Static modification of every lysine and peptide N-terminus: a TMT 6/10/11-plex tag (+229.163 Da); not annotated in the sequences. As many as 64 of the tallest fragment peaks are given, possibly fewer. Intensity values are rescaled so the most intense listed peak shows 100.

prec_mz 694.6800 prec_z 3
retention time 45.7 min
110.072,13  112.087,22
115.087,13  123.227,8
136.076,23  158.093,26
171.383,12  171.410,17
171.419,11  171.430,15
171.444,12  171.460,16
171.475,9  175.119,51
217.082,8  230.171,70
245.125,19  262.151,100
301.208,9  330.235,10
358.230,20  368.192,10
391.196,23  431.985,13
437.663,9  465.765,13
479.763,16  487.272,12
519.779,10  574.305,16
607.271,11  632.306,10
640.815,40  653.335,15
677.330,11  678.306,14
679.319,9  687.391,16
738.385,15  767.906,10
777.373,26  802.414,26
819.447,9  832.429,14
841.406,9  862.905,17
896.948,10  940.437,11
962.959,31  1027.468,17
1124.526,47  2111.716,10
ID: QESLDRPSYVASEESR
How sure: confident, 99%
Monoisotopic mass: 2081.0228 Da; Precursor mass error: -2.2 ppm; Cleavages seen: 14 of 15; Taxon: Homo sapiens; Measured neutral mass: 2081.018 Da; Stretches of unproven order: S12-E13
Fragment annotation:
112.087,imm(R-NH3)
136.076,imm(Y)
158.093,y1-NH3
175.119,y1
217.082,internal-ES
230.171,cleaved tag
245.125,y2-NH3
262.151,y2
330.235,a1
358.230,b1
391.196,y3
479.763,b6++
487.272,b2
519.779,b7-NH3++
574.305,b3
607.271,y5
632.306,y11-NH3++
640.815,y11++
653.335,b9++
678.306,y6
687.391,b4
738.385,b11++
777.373,y7
802.414,b5
862.905,y15++
940.437,y8
1027.468,y9
1124.526,y10

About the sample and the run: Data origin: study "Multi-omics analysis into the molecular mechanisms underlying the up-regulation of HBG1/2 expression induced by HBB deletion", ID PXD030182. Taxonomy: Homo sapiens. FASP trypsin digestion, 6-plex TMT labelling, HPLC peptide fractionation, TiO2 phosphopeptide enrichment; nano-LC (EASY-nLC 1000) C18 gradient with formic acid/acetonitrile, Orbitrap Exploris 480, DDA top-15 HCD. Recorded for this sample: strain: HUDEP2; material: cells; mixed conditions: wild type and HBB knockout. The peptides result from digestion with trypsin. Precursors were fragmented using HCD.